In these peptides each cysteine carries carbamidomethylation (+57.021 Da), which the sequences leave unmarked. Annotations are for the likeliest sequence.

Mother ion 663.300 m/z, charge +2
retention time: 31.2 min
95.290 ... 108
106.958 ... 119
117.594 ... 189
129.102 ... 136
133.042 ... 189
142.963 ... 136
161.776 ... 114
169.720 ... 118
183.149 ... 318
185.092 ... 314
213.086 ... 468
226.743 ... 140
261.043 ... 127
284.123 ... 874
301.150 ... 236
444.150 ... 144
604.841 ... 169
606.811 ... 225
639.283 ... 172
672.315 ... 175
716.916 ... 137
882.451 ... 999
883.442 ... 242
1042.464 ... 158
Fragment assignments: 672.315 y(6) | 882.451 y(8) +PL | 1042.464 y(9) +C | 213.086 b(2) +DP | 284.123 b(3) +A | 444.150 b(4) +C | 129.102 y(1)-H2O | 185.092 a(2) | 133.042 imm(C(cam))
What it could be:
- DPACPLCGPNPK | 0.90
Mods: only the fixed ones
Molecular formula: C55H88N16O18S2
Monoisotopic mass: 1324.5904 Da
Intensity explained: 58%
Bond coverage: 4 of 11
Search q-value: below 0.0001
Neutral mass: 1324.585 Da

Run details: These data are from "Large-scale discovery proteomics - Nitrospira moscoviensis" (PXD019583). Species: Nitrospira moscoviensis. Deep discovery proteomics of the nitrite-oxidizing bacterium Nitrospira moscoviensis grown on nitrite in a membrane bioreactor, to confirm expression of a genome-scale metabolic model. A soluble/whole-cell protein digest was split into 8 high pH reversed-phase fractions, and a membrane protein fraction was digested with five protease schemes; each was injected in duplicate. Experimental condition: run type: fraction series; strain: M-1; genome: NZ_CP011801.1; material: cells; medium: NOB mineral salts medium with nitrite; setting: membrane bioreactor, steady state; extract: soluble protein fraction, high pH reversed-phase fractionated; fraction: high pH fraction 8. For digestion, trypsin was used. Spectra were acquired on Q Exactive.